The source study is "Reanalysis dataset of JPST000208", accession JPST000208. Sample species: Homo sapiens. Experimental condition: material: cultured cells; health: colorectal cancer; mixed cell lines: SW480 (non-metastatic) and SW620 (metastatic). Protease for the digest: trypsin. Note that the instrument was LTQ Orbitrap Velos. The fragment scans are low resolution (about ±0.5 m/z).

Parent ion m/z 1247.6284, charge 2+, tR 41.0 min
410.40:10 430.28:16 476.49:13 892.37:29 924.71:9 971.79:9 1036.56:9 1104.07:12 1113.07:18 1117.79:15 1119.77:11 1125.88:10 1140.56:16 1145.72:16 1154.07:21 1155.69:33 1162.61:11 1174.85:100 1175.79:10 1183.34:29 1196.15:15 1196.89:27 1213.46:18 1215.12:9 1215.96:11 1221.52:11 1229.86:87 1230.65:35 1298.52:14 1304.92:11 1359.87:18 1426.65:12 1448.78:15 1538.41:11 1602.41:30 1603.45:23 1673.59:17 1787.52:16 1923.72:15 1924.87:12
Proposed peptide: IGNSYFKEEKYKDAIHFYNK
Est. probability: 90%
Mods: none; Intensity explained: 33%; Bonds covered: 7 of 19; From protein: Stress-induced-phosphoprotein 1 (STIP1, P31948); Neutral mass: 2493.242 Da
Peak labels: [(892.37, "y7"), (1298.52, "y10"), (1426.65, "y11"), (1162.61, "y18++"), (1602.41, "b13"), (1673.59, "b14"), (1923.72, "b16"), (1174.85, "b19++"), (1603.45, "b13 M+1"), (1924.87, "b16 M+1")]